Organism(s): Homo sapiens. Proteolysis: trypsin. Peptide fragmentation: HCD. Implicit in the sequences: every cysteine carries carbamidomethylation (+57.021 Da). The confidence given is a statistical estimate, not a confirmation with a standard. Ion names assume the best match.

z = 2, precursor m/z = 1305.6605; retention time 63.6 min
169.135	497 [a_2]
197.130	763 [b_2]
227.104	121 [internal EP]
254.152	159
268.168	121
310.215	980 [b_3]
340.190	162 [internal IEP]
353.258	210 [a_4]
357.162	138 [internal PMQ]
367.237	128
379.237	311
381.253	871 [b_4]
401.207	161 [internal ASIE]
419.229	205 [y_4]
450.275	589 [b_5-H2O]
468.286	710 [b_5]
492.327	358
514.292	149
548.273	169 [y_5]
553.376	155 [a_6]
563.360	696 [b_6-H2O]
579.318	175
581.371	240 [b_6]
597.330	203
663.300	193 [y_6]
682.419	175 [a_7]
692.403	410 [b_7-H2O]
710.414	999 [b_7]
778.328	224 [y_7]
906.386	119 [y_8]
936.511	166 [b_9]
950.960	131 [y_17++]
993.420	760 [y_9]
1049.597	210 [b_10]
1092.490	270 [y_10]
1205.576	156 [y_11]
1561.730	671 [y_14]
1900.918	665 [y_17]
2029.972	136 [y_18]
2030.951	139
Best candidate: PVLASIEPELPMQLVSQDDESGQK, 99%
Modifications: none
Theoretical neutral mass: 2609.2894 Da
Error: +6.5 ppm
Share of listed intensity explained: 87%
Species: Homo sapiens
Residues whose order the peaks leave open: P1-V2, P8-E9, P11-Q13, S21-K24